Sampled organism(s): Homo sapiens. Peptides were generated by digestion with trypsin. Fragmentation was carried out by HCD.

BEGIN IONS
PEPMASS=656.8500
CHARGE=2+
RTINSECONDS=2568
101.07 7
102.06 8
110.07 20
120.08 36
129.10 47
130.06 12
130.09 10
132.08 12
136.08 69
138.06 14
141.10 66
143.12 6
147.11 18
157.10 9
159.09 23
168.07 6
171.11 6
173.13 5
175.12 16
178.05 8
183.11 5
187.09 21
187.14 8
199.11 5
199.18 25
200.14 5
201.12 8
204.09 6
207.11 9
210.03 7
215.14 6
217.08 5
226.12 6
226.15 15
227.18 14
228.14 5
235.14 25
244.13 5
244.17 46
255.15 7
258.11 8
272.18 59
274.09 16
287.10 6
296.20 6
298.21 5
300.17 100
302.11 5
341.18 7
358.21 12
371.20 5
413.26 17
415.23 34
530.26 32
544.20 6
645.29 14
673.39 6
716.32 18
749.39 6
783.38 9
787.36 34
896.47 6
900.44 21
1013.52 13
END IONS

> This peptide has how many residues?
It contains 12 residues.

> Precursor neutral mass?
Result 1311.685 Da; calc: (m/z − 1.00728) × 2.

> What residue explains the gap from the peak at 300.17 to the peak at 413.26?
The peaks are 113.09 apart, matching leucine or isoleucine (L/I) with residue mass 113.08.

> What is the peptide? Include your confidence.
LWLIAADN(deam)GNPK
P(correct): 99%
Other candidates: none

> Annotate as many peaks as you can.
y1-18 at 129.10; y1-17 at 130.09; y1 at 147.11; imm(W) at 159.09; internal LI-28 at 199.18; y2-18 at 226.15; internal LI at 227.18; y2 at 244.17; internal AAD at 258.11; a2 at 272.18; internal N(deam)GN at 287.10; internal LIA at 298.21; b2 at 300.17; y3-17 at 341.18; y3 at 358.21; b3 at 413.26; y4 at 415.23; y5 at 530.26; y6 at 645.29; y7 at 716.32; y8 at 787.36; y9 at 900.44; y10 at 1013.52

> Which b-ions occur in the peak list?
b2 and b3.